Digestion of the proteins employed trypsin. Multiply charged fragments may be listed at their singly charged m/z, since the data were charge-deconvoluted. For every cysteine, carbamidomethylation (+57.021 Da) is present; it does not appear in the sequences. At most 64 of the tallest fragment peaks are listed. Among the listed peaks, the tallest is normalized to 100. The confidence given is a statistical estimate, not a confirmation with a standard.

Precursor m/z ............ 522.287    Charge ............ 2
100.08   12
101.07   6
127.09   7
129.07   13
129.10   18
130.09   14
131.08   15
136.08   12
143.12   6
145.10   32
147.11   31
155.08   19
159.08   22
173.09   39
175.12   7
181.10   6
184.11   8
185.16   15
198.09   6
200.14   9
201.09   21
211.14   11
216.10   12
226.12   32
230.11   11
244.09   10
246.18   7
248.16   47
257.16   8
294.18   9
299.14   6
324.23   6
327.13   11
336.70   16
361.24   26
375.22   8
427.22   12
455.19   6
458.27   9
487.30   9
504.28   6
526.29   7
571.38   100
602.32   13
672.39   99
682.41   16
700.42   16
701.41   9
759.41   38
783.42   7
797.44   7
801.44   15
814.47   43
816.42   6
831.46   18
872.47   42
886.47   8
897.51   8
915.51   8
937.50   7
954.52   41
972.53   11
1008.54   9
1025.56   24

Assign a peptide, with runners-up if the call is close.
- AGTNEPIITK, probability 90%

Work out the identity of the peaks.
m/z 101.07: a2
m/z 129.07: b2
m/z 129.10: y1-18
m/z 130.09: y1-17
m/z 147.11: y1
m/z 230.11: b3
m/z 248.16: y2
m/z 324.23: int(PII)
m/z 327.13: b4-17
m/z 361.24: y3
m/z 455.19: b5-18
m/z 571.38: y5
m/z 682.41: y6-18
m/z 700.42: y6
m/z 797.44: y7-17
m/z 814.47: y7
m/z 897.51: y8-18
m/z 915.51: y8
m/z 954.52: y9-18
m/z 972.53: y9

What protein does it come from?
peptidylprolyl isomerase (LOC104246606, A0A1U7YC91, Nicotiana sylvestris), residues 186 to 195; the same sequence is also encoded elsewhere (other genes: 1).